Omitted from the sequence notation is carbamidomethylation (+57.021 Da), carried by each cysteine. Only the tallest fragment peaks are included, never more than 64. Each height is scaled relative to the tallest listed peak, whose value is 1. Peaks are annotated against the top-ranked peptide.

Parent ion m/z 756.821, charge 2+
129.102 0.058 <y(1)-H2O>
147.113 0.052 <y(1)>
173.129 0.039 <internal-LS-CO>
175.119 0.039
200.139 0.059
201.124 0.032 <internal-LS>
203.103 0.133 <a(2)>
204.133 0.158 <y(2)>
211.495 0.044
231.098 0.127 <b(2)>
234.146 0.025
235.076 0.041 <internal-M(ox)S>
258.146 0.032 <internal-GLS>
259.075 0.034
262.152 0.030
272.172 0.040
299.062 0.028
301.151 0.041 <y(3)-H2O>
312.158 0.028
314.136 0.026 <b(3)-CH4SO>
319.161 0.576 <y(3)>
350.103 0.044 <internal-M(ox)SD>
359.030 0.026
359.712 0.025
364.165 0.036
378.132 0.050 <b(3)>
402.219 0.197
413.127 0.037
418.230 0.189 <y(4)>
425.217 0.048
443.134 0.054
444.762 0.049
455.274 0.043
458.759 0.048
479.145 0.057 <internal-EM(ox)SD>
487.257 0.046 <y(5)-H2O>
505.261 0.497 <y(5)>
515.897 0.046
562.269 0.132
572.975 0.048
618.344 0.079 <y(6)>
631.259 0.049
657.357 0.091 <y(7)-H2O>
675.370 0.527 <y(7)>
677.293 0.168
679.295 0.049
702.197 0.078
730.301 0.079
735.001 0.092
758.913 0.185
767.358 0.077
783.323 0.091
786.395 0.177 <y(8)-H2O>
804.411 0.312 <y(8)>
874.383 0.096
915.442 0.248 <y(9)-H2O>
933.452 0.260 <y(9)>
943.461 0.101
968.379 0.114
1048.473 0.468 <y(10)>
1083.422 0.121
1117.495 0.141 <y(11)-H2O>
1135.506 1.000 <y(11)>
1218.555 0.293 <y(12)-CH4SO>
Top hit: TEM(ox)SDEEGLSVN(deam)GK
Probability correct: 99%
Mods: oxidation on M3 and deamidation on N12
Molecular formula: C59H97N15O29S
Monoisotopic mass: 1511.6297 Da
Explained intensity: 71%
Bonds covered: 12 of 13
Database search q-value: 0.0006

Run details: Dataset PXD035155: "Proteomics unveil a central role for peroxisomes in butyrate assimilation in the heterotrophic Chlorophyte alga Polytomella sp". Sample organism: Polytomella sp. SAG 198.80. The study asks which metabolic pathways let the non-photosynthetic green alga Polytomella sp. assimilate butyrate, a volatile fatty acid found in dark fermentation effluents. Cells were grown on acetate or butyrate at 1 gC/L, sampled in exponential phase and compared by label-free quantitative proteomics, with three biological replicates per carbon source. Recorded for this sample: strain: SAG 198.80; material: cells; medium: HAP medium with acetate (1 gC/L); time: exponential growth phase. The protease used was trypsin. Spectra were acquired on Q Exactive HF.